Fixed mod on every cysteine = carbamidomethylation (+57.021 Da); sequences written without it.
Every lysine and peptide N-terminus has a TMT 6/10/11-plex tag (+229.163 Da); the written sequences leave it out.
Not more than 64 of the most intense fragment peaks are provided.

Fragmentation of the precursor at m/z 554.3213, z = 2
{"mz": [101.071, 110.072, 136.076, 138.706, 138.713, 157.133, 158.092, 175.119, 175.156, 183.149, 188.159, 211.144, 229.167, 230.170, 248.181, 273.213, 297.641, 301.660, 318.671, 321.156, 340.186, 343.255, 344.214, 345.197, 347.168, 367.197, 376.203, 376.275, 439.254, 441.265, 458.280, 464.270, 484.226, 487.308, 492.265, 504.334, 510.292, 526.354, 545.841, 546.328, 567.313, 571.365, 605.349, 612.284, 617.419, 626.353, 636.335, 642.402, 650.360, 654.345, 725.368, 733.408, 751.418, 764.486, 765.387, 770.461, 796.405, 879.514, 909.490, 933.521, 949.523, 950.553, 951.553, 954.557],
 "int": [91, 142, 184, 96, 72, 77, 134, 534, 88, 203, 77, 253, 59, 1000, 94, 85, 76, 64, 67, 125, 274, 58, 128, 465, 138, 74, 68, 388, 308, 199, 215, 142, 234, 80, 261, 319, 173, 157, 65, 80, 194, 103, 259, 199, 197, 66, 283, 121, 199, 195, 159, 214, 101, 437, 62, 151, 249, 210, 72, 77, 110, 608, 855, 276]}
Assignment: LDLAQYR [99%]
Error: -0.6 ppm | Bond coverage: 6 of 6 | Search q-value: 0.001 | Protein match: ATP synthase subunit alpha (atpA, A0A6P1ZNI9) | Residues: 384-390 | Residues whose order the peaks leave open: none
Interpreted peaks: y1 = 175.12; y5 = 650.36; y6 = 765.39; b1 = 343.26; b2 = 458.28; b3 = 571.37; b4 = 642.40; b5 = 770.46; b6 = 933.52; y1-NH3 = 158.09; y2-NH3 = 321.16; imm Q = 101.07; imm Y = 136.08; whole tag = 230.17

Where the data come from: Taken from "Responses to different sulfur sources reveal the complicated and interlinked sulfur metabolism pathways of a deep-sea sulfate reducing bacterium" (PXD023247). The sample was obtained from Oceanidesulfovibrio marinus. Sample conditions: run type: fraction series; strain: CS1; material: cells. The proteins had been digested by trypsin. Spectra were recorded on Q Exactive Plus using HCD fragmentation.